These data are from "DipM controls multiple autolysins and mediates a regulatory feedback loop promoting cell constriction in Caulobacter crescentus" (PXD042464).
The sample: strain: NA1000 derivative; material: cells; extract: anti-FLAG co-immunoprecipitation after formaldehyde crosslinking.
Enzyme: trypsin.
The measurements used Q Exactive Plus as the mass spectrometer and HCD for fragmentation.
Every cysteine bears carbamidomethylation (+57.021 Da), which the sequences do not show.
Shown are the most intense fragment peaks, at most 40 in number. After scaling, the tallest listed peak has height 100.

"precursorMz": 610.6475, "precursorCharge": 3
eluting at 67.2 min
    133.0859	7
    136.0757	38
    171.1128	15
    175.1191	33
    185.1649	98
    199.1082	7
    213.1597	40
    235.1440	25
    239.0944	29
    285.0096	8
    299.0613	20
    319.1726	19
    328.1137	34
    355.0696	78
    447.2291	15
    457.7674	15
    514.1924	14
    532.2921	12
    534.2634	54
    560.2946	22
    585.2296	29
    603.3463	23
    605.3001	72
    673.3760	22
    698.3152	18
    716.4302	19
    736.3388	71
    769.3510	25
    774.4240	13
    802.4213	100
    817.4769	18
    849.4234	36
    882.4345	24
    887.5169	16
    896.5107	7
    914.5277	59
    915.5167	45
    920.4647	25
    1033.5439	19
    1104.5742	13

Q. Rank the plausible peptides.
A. IVPDDWALALMASQGSR, probability 0.99

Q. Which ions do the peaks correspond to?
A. {"y1": 175.1191, "a2": 185.1649, "b2": 213.1597, "y3": 319.1726, "PDD internal": 328.1137, "y4": 447.2291, "PDDW internal": 514.1924, "y5": 534.2634, "PDDWA internal": 585.2296, "y6": 605.3001, "PDDWAL internal": 698.3152, "y7": 736.3388, "y8": 849.4234, "y9": 920.4647, "y10": 1033.5439, "y11": 1104.5742}
Probably mixed in: RQAFGLELPTLSILDR, charge 3, m/z 610.35; its peaks: b5 560.2946, y5 603.3463, b6 673.3760, y6 716.4302, b7 802.4213, y7 817.4769, y8 914.5277